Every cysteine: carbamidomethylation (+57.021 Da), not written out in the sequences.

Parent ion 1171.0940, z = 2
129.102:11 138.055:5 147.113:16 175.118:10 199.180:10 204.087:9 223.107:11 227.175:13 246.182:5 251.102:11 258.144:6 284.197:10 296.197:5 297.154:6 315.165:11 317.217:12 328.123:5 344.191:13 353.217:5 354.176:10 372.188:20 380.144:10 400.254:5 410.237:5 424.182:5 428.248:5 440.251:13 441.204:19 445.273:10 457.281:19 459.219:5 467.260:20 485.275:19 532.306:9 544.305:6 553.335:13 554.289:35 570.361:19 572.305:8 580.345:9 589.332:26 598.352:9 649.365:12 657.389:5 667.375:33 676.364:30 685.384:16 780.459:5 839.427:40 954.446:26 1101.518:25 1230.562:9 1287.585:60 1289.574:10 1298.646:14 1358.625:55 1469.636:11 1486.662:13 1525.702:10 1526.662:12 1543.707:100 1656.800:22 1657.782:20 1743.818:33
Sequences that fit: {"ILGSGGLSIGQAGEFDYSGSQAVK": "90%"}
PTMs: none
Monoisotopic mass: 2340.1598 Da
Error: +5.8 ppm
Share of listed intensity explained: 75%
Backbone bonds with an ion: 21 of 23
Protein's organism: Homo sapiens
Precursor neutral mass: 2340.173 Da
Assignments: {"y1+ +K": 147.113, "y2+ +V": 246.182, "y3+ +A": 317.217, "y4+ +Q": 445.273, "y5+ +S": 532.306, "y6+ +G": 589.332, "y7+ +S": 676.364, "y8+ +Y": 839.427, "y9+ +D": 954.446, "y10+ +F": 1101.518, "y11+ +E": 1230.562, "y12+ +G": 1287.585, "y13+ +A": 1358.625, "y14+ +Q": 1486.662, "y15+ +G": 1543.707, "y16+ +I": 1656.800, "y17+ +S": 1743.818, "b2+ +IL": 227.175, "b3+ +G": 284.197, "b5+ +SG": 428.248, "b6+ +G": 485.275, "b7+ +L": 598.352, "b8+ +S": 685.384, "y1-H2O+": 129.102, "y6-NH3+": 572.305, "y14-NH3+": 1469.636, "y15-H2O+": 1525.702, "y15-NH3+": 1526.662, "b4-H2O+": 353.217, "b5-H2O+": 410.237, "b6-H2O+": 467.260, "b7-H2O+": 580.345, "b8-H2O+": 667.375, "b9-H2O+": 780.459, "a2+": 199.180, "a5+": 400.254, "a7+": 570.361, "a8+": 657.389, "int. YS-CO": 223.107, "int. YS": 251.102, "int. LGS": 258.144, "int. LGSG": 315.165}

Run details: Sampled organism(s): Homo sapiens. Recorded for this sample: material: liver tissue; method: LC-MS/MS, Q Exactive HF. Acquired with HCD fragmentation.